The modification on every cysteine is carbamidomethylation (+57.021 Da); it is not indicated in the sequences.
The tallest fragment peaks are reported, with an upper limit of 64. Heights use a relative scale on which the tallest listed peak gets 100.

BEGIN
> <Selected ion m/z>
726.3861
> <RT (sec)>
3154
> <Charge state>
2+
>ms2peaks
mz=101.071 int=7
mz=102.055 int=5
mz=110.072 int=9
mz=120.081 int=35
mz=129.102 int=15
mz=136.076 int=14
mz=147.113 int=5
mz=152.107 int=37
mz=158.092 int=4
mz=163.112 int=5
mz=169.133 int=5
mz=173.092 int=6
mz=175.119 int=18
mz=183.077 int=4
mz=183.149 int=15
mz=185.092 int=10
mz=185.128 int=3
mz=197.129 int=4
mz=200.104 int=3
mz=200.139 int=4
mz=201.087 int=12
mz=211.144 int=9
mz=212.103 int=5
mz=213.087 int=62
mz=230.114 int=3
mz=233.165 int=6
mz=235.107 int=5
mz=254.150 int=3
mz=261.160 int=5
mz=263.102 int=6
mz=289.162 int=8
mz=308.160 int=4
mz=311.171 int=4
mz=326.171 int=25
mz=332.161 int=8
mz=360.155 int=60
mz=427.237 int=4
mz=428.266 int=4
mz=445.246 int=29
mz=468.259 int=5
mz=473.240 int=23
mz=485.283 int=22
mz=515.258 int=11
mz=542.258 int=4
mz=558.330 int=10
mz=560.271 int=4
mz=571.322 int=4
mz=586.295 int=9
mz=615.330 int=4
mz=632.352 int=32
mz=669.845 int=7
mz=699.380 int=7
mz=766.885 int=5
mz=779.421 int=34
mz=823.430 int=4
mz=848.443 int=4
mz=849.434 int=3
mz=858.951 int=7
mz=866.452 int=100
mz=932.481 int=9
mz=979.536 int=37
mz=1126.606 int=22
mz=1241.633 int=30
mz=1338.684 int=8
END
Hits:
1) LPDFLSFFGGK(+68.03)R - very strong, 99%
PTMs: crotonylation on K11; Error: -2.2 ppm; Bond coverage: 10 of 11; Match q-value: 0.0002; Protein match: PTS system N-acetylglucosamine-specific EIICBA component (nagE, P09323); Neutral mass: 1450.758 Da; Order not fixed by the main ion series: G10-K11
Annotation: [(120.081, "F immonium"), (158.092, "y1-NH3"), (175.119, "y1"), (183.149, "a2"), (185.092, "int. PD-CO"), (211.144, "b2"), (213.087, "int. PD"), (233.165, "int. FL-CO"), (235.107, "int. SF"), (254.150, "int. GK(+68.03)"), (261.160, "int. FL"), (263.102, "int. DF"), (308.160, "b3-H2O"), (311.171, "int. GGK(+68.03)"), (326.171, "b3"), (360.155, "int. PDF"), (428.266, "y3"), (445.246, "a4"), (468.259, "y4-NH3"), (473.240, "b4"), (485.283, "y4"), (560.271, "int. PDFLS"), (615.330, "y5-NH3"), (632.352, "y5"), (669.845, "y11++"), (779.421, "y6"), (848.443, "y7-H2O"), (866.452, "y7"), (979.536, "y8"), (1126.606, "y9"), (1241.633, "y10"), (1338.684, "y11")]

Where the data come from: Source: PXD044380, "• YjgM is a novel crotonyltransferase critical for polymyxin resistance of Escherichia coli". This one is from Escherichia coli. Recorded for this sample: material: whole-cell protein; genotype: wild type; extract: crotonyl-lysine peptide enrichment. Proteolysis was carried out with trypsin. The mass spectrometer used was Q Exactive, with HCD as the fragmentation method.